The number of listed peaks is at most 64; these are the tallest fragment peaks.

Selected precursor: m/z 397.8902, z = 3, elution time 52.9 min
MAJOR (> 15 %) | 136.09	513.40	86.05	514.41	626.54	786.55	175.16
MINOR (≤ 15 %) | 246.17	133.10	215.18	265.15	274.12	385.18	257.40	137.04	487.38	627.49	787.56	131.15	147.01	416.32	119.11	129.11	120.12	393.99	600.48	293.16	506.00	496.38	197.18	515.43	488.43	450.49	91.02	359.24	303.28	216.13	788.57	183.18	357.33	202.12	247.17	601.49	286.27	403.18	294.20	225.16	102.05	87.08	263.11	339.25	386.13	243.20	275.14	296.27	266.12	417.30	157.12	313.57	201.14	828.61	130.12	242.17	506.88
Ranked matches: {"YELC(+57.02)LPLKR": "99%"}
Modifications: carbamidomethylation on C4 | Chemical formula: C54H90N14O14S | Theoretical neutral mass: 1190.6482 Da | Precursor error: +0.5 ppm | Intensity explained: 60% | Backbone bonds with an ion: 7 of 8 | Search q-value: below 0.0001 | Protein match: Uncharacterized protein (TGME49_266630, A0A125YLZ6) | Organism: Toxoplasma gondii | Residues whose order the peaks leave open: Y1-E2
Ion assignments: 136.09 -> imm. Y, 513.40 -> y4, 86.05 -> imm. L/I, 514.41 -> y4 M+1, 626.54 -> y5, 786.55 -> y6, 175.16 -> y1, 265.15 -> a2, 257.40 -> y4^2+, 627.49 -> y5 M+1, 787.56 -> y6 M+1, 416.32 -> y3, 293.16 -> b2, 496.38 -> y4-NH3, 450.49 -> y7^2+, 303.28 -> y2, 286.27 -> y2-NH3, 417.30 -> y3 M+1, 157.12 -> y1-H2O

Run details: The sample comes from Toxoplasma gondii. Cryo-EM structures of the Toxoplasma gondii conoid complexes were determined and conoid proteins identified. Proteomics of isolated conoid preparations (gel-separated, pooled sections) supported protein identification; a single run is deposited. The digest was prepared with trypsin. The instrument was Orbitrap Eclipse. Expect fragment mass errors of up to 0.5 m/z.